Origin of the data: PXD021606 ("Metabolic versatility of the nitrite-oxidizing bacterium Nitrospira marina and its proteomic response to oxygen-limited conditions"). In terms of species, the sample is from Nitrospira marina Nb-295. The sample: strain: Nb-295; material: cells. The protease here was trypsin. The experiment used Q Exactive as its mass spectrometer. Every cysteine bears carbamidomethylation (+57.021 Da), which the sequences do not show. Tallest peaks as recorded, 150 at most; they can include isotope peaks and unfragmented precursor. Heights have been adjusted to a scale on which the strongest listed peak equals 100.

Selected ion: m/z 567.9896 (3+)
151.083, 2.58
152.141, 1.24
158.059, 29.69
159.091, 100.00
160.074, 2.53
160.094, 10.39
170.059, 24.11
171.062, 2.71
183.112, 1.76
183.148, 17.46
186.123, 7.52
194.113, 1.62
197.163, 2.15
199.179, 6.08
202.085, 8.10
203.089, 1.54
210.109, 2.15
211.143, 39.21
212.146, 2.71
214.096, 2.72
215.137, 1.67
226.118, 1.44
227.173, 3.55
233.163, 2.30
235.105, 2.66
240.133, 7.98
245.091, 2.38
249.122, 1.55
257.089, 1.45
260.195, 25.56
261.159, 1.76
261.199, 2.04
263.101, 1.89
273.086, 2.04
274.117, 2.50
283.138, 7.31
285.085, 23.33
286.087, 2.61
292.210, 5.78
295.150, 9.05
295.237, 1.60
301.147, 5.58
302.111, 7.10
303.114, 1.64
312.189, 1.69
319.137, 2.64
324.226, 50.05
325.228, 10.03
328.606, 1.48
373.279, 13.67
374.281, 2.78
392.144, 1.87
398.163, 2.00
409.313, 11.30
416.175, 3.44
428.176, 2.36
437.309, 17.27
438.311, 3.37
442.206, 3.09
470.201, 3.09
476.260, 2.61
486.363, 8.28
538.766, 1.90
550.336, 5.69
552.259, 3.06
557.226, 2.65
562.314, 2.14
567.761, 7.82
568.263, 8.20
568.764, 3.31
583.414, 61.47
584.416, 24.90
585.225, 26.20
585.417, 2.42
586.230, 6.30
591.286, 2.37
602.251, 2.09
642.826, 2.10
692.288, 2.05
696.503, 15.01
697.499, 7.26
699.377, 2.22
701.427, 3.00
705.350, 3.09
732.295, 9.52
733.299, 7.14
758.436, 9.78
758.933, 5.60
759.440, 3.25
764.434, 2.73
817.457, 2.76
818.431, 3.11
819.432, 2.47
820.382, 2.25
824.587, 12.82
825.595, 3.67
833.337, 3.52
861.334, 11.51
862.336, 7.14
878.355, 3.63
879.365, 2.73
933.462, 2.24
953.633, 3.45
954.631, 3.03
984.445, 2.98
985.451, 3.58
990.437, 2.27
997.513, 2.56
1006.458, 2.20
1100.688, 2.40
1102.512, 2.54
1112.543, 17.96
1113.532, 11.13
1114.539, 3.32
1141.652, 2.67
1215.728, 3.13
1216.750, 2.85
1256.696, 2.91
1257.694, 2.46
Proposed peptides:
  WDGKDFEKLPLLIK: 0.99
Modified residues: none
Share of listed intensity explained: 66%
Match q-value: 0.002
Matched peaks: imm. W (159.091) | imm. W+i (160.094) | int(LP-28) (183.148) | int(GK) (186.123) | int(LL-28) (199.179) | int(LP) (211.143) | int(LP)+i (212.146) | int(LL) (227.173) | int(DF-28) (235.105) | y2 (260.195) | y2+i (261.199) | int(DF) (263.101) | a2 (274.117) | y5(2+) (292.210) | int(DGK) (301.147) | b2 (302.111) | b2+i (303.114) | int(LPL) (324.226) | int(LPL)+i (325.228) | y3 (373.279) | y3+i (374.281) | int(DFE) (392.144) | int(DGKD) (416.175) | int(LPLL) (437.309) | int(LPLL)+i (438.311) | b4-17 (470.201) | y4 (486.363) | precursor-17(3+) (562.314) | y5 (583.414) | y5+i (584.416) | b5-17 (585.225) | y5+2i (585.417) | b5-17+i (586.230) | b5 (602.251) | y6 (696.503) | b6-17 (732.295) | b6-17+i (733.299) | y13(2+) (758.436) | y13(2+)+i (758.933) | y13(2+)+2i (759.440) | y7 (824.587) | y7+i (825.595) | b7-17 (861.334) | b7-17+i (862.336) | b7 (878.355) | b7+i (879.365) | y8 (953.633) | y8+i (954.631) | b8 (1006.458) | y9 (1100.688) | b9-17 (1102.512) | y10 (1215.728)